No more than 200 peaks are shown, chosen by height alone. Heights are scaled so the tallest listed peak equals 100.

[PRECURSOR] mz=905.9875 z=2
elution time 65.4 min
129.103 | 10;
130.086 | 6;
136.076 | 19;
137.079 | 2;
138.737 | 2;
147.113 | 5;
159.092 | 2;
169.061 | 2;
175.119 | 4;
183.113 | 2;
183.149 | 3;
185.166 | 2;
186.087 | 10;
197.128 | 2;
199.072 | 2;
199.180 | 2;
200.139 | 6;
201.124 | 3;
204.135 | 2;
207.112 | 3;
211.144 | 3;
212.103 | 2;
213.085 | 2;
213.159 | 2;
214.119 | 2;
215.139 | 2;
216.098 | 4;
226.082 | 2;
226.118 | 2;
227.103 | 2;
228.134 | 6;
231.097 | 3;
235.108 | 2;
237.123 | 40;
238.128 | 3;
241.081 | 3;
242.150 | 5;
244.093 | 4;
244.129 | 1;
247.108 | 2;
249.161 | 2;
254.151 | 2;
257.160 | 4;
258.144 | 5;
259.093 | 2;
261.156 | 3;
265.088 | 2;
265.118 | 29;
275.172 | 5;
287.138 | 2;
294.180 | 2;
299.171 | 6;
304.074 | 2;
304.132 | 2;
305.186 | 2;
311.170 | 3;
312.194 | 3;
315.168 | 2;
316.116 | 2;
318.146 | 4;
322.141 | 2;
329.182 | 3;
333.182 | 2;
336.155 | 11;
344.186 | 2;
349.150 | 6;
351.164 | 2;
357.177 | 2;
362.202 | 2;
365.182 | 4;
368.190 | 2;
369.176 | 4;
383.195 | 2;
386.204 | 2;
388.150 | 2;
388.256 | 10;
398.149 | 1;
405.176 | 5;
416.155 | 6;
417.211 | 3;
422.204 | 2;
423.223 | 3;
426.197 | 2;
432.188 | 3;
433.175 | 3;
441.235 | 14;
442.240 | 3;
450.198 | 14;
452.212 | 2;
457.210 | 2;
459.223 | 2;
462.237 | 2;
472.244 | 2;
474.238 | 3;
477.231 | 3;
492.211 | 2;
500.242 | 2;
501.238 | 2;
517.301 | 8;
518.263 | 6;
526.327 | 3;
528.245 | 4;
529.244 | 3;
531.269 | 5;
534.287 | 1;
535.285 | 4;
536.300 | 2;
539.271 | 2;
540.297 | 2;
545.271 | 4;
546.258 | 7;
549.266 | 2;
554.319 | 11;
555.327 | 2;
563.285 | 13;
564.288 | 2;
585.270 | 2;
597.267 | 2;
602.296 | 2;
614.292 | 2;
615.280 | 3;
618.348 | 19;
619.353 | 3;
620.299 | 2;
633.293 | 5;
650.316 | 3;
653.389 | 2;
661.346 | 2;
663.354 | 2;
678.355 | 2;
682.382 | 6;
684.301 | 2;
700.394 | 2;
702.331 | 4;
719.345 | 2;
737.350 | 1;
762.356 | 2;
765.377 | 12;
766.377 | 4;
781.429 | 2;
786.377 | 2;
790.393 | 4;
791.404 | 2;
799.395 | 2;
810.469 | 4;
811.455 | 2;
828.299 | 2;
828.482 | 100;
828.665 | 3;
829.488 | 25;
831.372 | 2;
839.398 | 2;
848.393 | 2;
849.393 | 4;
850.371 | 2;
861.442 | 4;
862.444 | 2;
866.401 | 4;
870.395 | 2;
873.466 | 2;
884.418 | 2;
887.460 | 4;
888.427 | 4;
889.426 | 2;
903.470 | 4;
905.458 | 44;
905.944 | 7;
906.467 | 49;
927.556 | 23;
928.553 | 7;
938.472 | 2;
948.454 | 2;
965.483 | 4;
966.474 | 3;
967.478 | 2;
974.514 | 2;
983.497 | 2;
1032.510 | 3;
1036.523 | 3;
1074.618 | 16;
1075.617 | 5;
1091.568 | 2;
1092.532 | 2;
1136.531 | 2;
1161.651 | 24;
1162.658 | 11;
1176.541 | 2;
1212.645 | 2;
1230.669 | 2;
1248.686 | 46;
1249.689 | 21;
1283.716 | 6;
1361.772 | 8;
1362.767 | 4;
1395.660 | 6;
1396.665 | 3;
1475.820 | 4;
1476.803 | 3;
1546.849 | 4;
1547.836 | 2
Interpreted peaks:
147.113,y1
275.172,y2
388.256,y3
517.301,y4
618.348,y5
828.482,y7
927.556,y8
1074.618,y9
1161.651,y10
1248.686,y11
1361.772,y12
1475.820,y13
1546.849,y14
265.118,b2
336.155,b3
450.198,b4
563.285,b5
650.316,b6
737.350,b7
884.418,b8
129.103,y1-H2O
130.086,y1-NH3
257.160,y2-H2O
258.144,y2-NH3
810.469,y7-H2O
811.455,y7-NH3
1230.669,y11-H2O
247.108,b2-H2O
318.146,b3-H2O
432.188,b4-H2O
433.175,b4-NH3
545.271,b5-H2O
546.258,b5-NH3
633.293,b6-NH3
719.345,b7-H2O
866.401,b8-H2O
965.483,b9-H2O
237.123,a2
422.204,a4
535.285,a5
183.113,int. LS-H2O
183.149,int. PI-CO
186.087,int. AN
197.128,int. VP
200.139,int. NL-CO
201.124,int. LS
207.112,int. YA-CO
211.144,int. PI
213.085,int. TE-H2O
215.139,int. IT
228.134,int. NL
231.097,int. TE
235.108,int. YA
242.150,int. IQ
294.180,int. PIT-H2O
299.171,int. ANL
304.132,int. SSF-H2O
312.194,int. PIT
315.168,int. NLS
322.141,int. SSF
349.150,int. YAN
386.204,int. ANLS
441.235,int. PITE
462.237,int. YANL
472.244,int. TEIQ
554.319,int. PITEI
682.382,int. PITEIQ
136.076,imm(Y)
137.079,imm(Y) isotope
238.128,a2 isotope
442.240,int. PITE isotope
555.327,int. PITEI isotope
564.288,b5 isotope
619.353,y5 isotope
829.488,y7 isotope
928.553,y8 isotope
1075.617,y9 isotope
1162.658,y10 isotope
1249.689,y11 isotope
1362.767,y12 isotope
Sequence: TYANLSSFVPITEIQK - near certain, 99%
Chemical formula: C83H131N19O26 | Bonds covered: 13 of 15 | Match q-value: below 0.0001 | Measured neutral mass: 1809.960 Da | Order not fixed by the main ion series: T1-Y2, P10-I11

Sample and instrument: Organism of origin: Maribacter sp. MAR_2009_72. Sample details: strain: MAR_2009_72 (DSM 29384); material: cells; medium: HaHa_100V with 0.3 g/L casamino acids; treatment: galactose; dose: 2 g/L; time: harvest at OD600 0.25. The digesting enzyme was trypsin. For these measurements the instrument was Q Exactive HF and fragmentation was done by HCD.